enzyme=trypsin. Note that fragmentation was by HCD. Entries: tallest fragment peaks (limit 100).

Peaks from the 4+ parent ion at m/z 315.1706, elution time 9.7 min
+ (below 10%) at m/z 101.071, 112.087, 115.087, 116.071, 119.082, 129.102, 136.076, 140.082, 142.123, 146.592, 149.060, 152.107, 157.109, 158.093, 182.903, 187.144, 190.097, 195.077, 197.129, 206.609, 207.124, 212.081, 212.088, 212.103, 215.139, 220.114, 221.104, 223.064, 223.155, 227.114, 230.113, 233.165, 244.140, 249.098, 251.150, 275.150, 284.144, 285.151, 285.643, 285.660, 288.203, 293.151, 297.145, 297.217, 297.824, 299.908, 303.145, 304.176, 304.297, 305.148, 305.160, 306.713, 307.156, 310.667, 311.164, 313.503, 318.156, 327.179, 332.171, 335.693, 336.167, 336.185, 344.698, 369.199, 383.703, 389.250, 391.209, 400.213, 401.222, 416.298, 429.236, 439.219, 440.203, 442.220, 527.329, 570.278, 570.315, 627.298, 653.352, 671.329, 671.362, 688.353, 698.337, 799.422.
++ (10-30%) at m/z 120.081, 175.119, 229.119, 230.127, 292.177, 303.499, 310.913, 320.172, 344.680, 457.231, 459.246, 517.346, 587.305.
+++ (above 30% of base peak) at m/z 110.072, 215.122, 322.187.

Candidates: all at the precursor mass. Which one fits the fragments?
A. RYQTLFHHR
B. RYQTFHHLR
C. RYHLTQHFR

Answer: C (RYHLTQHFR). b and y ions matched to peaks: 3 for A, 4 for B and 18 for C.

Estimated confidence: 99%
Peak annotations: 101.071 imm. Q; 110.072 imm. H; 112.087 imm. R-NH3; 120.081 imm. F; 136.076 imm. Y; 157.109 y1-H2O; 158.093 y1-NH3; 175.119 y1; 187.144 LT-CO internal; 197.129 LT-H2O internal; 212.103 TQ-H2O internal; 215.139 LT internal; 220.114 b3-H2O^2; 223.155 HL-CO internal; 229.119 b3^2; 230.113 TQ internal; 230.127 y3^2; 251.150 HL internal; 285.643 y4-NH3^2; 285.660 b4^2; 292.177 a2; 303.145 b2-NH3; 304.176 y2-H2O; 305.160 y2-NH3; 310.667 parent-H2O^4; 310.913 parent-NH3^4; 311.164 parent-NH3^4 13C; 313.503 y7^3; 320.172 b2; 322.187 y2; 327.179 b5-H2O^2; 336.167 y5-NH3^2; 336.185 b5^2; 344.680 y5^2; 391.209 b6-H2O^2; 400.213 b6^2; 401.222 y6^2; 429.236 a3; 439.219 b3-H2O; 440.203 b3-NH3; 442.220 y3-NH3; 457.231 b3; 459.246 y3; 570.278 y4-NH3; 570.315 b4; 587.305 y4; 653.352 b5-H2O; 671.329 y5-NH3; 671.362 b5; 688.353 y5; 799.422 b6